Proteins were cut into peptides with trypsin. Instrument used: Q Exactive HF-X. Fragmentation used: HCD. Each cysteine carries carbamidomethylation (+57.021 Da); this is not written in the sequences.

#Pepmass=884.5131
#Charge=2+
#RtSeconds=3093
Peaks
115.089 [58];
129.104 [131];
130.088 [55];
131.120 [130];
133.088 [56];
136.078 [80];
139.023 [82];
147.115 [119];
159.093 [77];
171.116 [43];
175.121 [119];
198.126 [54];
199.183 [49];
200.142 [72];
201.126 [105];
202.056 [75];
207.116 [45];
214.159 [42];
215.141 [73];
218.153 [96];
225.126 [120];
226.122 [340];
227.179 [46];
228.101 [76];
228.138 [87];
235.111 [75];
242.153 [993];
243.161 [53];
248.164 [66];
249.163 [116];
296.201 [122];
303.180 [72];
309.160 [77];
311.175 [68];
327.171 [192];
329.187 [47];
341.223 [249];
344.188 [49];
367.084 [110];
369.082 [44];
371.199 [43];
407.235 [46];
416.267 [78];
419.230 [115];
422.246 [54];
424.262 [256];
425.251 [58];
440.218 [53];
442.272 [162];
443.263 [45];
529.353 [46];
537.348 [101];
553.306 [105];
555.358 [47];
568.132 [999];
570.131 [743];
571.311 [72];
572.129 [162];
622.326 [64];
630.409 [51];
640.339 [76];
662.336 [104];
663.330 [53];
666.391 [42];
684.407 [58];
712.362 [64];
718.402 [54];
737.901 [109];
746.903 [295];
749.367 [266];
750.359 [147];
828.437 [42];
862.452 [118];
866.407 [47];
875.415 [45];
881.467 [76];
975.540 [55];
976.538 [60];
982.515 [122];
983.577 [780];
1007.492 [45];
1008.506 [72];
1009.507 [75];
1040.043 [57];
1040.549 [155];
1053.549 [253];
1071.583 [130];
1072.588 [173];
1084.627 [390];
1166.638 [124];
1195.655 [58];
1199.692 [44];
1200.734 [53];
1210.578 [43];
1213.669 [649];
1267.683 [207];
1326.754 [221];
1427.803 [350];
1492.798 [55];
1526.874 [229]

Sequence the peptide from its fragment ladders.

The precursor ion (m/z 884.5131, charge 2+) has a neutral mass of 1767.012 Da.

Reading from the C-terminal end, the y series starts at water plus a proton (19.018):
y1 175.121: +156.103 = R
y2 303.180: +128.059 = Q
y3 416.267: +113.087 = L/I
y4 529.353: +113.086 = L/I
y 983.577: +454.224 = an unread stretch
y 1084.627: +101.050 = T
y 1213.669: +129.042 = E
y 1326.754: +113.085 = L/I
y 1427.803: +101.049 = T
y 1526.874: +99.071 = V
Last y ion to MH+: 241.14 = possibly L/I + Q (order not shown)

b series, N-terminal residue first, counted from a proton (1.007):
b2 242.153: +241.146 = possibly L/I + Q (order not shown)
b3 341.223: +99.070 = V
b4 442.272: +101.049 = T
b5 555.358: +113.086 = L/I
b6 684.407: +129.049 = E

Putting the steps together: (241.146 Da)VTLET(454.224 Da)LLQR. This is not a full sequence. I and L are not distinguished.

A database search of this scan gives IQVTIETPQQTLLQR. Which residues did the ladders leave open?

The gap of 241.146 is IQ, calculated 241.143.
The gap of 454.224 is PQQT, calculated 454.218.
The peptide's calculated mass is 1766.989 Da.

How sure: confident, 99%
Assignments:
175.121	y1
303.180	y2
416.267	y3
529.353	y4
983.577	y8
1084.627	y9
1213.669	y10
1326.754	y11
1427.803	y12
1526.874	y13
242.153	b2
341.223	b3
442.272	b4
555.358	b5
684.407	b6
1195.655	y10-18
225.126	b2-17
424.262	b4-18
537.348	b5-18
666.391	b6-18
214.159	a2
309.160	internal-TPQ-18
311.175	internal-QVT-18
327.171	internal-TPQ
329.187	internal-QVT
344.188	internal-TIE
Likely also present: IYPQTIATYNTWVAK [z=2] - y1 147.115, y2 218.153, y6 718.402, y7 881.467, y8 982.515, y9 1053.549, y10 1166.638, y11 1267.683, y13 1492.798